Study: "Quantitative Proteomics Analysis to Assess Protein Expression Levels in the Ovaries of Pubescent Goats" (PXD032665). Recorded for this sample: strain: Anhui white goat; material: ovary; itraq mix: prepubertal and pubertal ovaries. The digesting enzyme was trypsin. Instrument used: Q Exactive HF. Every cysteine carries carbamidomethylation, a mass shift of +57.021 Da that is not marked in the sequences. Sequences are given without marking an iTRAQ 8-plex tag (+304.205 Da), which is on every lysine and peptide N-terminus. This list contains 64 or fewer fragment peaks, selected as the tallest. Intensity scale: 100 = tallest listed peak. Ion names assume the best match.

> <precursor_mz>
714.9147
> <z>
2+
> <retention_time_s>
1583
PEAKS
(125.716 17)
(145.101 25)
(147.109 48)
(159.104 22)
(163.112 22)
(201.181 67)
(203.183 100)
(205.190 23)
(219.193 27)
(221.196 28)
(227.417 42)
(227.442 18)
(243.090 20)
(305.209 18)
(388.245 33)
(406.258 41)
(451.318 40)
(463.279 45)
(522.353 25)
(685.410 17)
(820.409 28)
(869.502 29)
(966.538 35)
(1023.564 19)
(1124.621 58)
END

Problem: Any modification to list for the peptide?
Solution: None to report.

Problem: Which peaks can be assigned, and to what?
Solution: 305.209 = cleaved tag, 406.258 = b1, 451.318 = y1, 463.279 = b2, 522.353 = y2, 685.410 = y3, 869.502 = y5, 966.538 = y6, 1023.564 = y7

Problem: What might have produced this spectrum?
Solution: TGPPSYAK
Confidence: 0.99